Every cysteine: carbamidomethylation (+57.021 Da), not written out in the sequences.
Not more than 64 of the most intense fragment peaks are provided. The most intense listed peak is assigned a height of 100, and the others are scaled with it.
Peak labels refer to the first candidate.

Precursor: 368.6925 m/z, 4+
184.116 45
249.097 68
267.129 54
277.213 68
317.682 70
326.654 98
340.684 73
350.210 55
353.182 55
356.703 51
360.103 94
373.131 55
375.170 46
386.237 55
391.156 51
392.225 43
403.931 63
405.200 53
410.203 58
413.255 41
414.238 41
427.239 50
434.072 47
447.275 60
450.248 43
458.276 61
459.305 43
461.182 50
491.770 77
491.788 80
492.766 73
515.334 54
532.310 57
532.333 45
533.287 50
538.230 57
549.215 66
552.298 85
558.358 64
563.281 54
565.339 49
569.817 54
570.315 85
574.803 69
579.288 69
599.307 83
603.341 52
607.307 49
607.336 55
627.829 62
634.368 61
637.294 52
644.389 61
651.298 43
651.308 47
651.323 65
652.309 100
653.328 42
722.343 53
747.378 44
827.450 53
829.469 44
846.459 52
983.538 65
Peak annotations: 350.210 y6-17^2 | 386.237 y3-18 | 391.156 b4 | 414.238 y7-18^2 | 491.770 y8^2 | 532.310 y4 | 569.817 y10^2 | 603.341 y5
First choice: AFDGVHELAQEKK (confidence 90%)
Mods: none
Elemental formula: C65H102N18O21
Monoisotopic mass: 1470.7467 Da
Share of listed intensity explained: 12%
Bonds covered: 5 of 12
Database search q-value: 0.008
From protein: Glutamate dehydrogenase (NEF87_004432, A0ABY6HZ48)
Position in protein: 380-392
Organism: Candidatus Lokiarchaeum
Stretches of unproven order: A1-D3, H6-L8, Q10-K13

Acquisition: Sample from Candidatus Lokiarchaeum ossiferum. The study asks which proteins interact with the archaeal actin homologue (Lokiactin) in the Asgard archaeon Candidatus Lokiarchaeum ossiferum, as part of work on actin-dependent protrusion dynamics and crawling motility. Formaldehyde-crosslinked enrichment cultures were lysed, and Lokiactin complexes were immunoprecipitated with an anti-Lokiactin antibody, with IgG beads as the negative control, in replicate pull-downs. Sample conditions: material: formaldehyde-crosslinked cell lysate; treatment: anti-Lokiactin antibody pull-down; extract: immunoprecipitation, on-bead digest. Proteins were proteolysed with trypsin. Which instrument? timsTOF HT.